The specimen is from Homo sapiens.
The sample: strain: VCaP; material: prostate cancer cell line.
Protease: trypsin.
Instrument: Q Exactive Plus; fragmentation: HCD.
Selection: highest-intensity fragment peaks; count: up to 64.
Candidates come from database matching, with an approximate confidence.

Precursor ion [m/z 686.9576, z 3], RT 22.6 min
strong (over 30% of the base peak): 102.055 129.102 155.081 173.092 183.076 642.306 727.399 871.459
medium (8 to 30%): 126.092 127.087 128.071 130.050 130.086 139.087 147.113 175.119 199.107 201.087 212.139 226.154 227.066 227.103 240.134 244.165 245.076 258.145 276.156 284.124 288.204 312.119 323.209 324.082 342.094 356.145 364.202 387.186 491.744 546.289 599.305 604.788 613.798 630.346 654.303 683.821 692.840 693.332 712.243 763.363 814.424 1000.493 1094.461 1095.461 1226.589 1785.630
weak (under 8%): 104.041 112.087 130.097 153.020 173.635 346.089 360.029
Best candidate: EAEDDDTGPEEGSPPKEEK
Certainty: 99%
Chemical formula: C83H127N21O40 | Mass error: -1.9 ppm | Backbone bonds with an ion: 11 of 18 | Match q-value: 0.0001 | Measured neutral mass: 2057.851 Da | Order not fixed by the main ion series: E1-A2, E3-D6, P9-E10, P15-E17
Ion assignments:
ion	m/z
y6	727.399
y1-H2O	129.102
int GP	155.081
a1	102.055
a2	173.092
y8	871.459
b2-H2O	183.076
y12++	642.306
y11++	613.798
y1	147.113
y2-H2O	258.145
b2	201.087
y1-NH3	130.086
y6++	364.202
int PE	227.103
y9	1000.493
int PPK	323.209
int PEE	356.145
y11	1226.589
y2	276.156
int GPE	284.124
b3-H2O	312.119
int ED-H2O	227.066
y5	630.346
int ED	245.076
y7	814.424
y13-H2O++	683.821
int GP-CO	127.087
y13++	692.840
y11-H2O++	604.788
y9-H2O++	491.744
y3-H2O	387.186
int PE-CO	199.107
int PK	226.154
int DDD	346.089